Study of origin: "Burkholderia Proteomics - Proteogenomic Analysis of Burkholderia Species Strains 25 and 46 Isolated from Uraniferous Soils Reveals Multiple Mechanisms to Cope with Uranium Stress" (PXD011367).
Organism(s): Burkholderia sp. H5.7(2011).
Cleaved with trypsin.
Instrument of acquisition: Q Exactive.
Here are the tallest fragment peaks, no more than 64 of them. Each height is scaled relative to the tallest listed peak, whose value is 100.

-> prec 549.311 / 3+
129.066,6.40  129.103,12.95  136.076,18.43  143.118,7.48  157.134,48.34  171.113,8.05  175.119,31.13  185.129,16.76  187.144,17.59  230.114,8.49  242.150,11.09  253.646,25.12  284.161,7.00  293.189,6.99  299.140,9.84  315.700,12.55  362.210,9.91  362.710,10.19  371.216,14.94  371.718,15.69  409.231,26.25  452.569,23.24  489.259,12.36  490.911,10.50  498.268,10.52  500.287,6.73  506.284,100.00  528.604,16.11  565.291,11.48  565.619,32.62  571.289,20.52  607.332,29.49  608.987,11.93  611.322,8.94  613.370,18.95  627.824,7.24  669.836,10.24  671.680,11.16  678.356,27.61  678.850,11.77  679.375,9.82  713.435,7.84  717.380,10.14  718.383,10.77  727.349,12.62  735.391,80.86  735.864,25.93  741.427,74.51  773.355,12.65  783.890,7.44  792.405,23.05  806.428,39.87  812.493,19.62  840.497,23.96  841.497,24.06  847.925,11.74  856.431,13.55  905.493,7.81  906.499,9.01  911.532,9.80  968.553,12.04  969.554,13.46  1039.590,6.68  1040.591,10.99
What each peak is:
y4	506.28
y7	735.39
b6	741.43
y8	806.43
y1	175.12
y5	607.33
y3	409.23
y4^2+	253.65
b7 13C	841.50
b7	840.50
b5	613.37
a2	187.14
b6^2+	371.22
b9 13C	969.55
y4-NH3	489.26
b9	968.55
internal-LQ	242.15
y7-H2O	717.38
b6-H2O^2+	362.21
b8	911.53
y9 13C	906.50
internal-GAT	230.11
internal-VA	171.11
a6	713.44
y9	905.49
internal-VA-CO	143.12
b4	500.29
b10	1039.59
internal-AG	129.07
Top hit: TLRELQVAGATPPHR (high)
Formula: C71H120N24O21; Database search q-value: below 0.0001; Measured neutral mass: 1644.911 Da